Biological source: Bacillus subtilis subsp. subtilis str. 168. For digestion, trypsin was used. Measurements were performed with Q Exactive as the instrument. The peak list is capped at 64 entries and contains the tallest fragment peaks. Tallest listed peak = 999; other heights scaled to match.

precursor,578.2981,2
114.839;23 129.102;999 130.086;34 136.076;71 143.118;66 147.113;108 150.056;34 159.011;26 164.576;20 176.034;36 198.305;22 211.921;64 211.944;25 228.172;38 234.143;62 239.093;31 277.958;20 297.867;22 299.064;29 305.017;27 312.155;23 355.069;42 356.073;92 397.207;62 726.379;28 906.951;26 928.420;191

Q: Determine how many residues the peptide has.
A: It contains 10 residues.

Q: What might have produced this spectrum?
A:
#1 VKSDTIDYSK (confidence 0.99)

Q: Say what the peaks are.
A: 129.102 -> y(1)-H2O | 130.086 -> y(1)-NH3 | 136.076 -> Y immonium | 147.113 -> y(1) | 228.172 -> b(2) | 234.143 -> y(2) | 397.207 -> y(3) | 726.379 -> y(6) | 928.420 -> y(8)

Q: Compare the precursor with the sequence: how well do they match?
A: Computed m/z 578.2982, giving -0.2 ppm error.

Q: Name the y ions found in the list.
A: y1, y2, y3, y6 and y8.